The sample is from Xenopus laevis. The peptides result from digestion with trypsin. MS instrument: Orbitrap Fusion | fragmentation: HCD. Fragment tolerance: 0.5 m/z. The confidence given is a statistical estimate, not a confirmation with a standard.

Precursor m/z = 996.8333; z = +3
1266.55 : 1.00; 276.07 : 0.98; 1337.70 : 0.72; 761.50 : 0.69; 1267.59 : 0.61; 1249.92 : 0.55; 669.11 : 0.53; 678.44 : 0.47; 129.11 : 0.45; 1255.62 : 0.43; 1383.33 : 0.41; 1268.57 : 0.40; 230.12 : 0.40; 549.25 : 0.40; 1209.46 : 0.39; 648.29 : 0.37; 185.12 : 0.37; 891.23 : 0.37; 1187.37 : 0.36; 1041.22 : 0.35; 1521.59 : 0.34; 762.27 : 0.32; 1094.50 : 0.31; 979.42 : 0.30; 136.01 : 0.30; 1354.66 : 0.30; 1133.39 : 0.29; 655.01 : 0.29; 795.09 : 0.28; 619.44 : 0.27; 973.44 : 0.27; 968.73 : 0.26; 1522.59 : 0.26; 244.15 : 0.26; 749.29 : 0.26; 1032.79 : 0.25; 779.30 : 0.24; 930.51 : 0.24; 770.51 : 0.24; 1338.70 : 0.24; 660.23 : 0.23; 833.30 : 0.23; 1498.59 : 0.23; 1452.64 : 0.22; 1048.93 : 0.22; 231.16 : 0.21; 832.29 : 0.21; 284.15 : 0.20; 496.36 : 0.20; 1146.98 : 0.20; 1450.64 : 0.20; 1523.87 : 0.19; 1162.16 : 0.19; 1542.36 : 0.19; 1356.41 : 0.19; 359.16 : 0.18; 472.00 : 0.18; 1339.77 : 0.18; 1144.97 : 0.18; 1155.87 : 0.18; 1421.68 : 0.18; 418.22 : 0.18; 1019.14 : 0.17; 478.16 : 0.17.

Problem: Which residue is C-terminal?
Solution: Arginine, R.

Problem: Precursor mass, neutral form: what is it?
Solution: Using (m/z − 1.00728) × 3, the mass is 2987.478 Da.

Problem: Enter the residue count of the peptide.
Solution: The peptide is 28 residues long.

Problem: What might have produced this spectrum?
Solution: RFNPYTFNGGTVLALAGDDFALVASDTR - very high, 99%

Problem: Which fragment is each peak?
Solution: 276.07 is y(2), 478.16 is y(4), 549.25 is y(5), 648.29 is y(6), 832.29 is y(8), 979.42 is y(9), 1094.50 is y(10), 1209.46 is y(11), 1266.55 is y(12), 1337.70 is y(13), 1450.64 is y(14), 1521.59 is y(15), 1155.87 is y(23) 2+, 418.22 is b(3), 678.44 is b(5), 779.30 is b(6), 1255.62 is b(11), 1354.66 is b(12), 660.23 is b(5)-H2O, 1162.16 is b(22)-H2O 2+, 129.11 is a(1), 761.50 is y(7) or y(15) 2+, 136.01 is imm Y, 1267.59 is y(12) iso1, 1338.70 is y(13) iso1, 1522.59 is y(15) iso1

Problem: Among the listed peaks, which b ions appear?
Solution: b3, b5, b6, b11 and b12.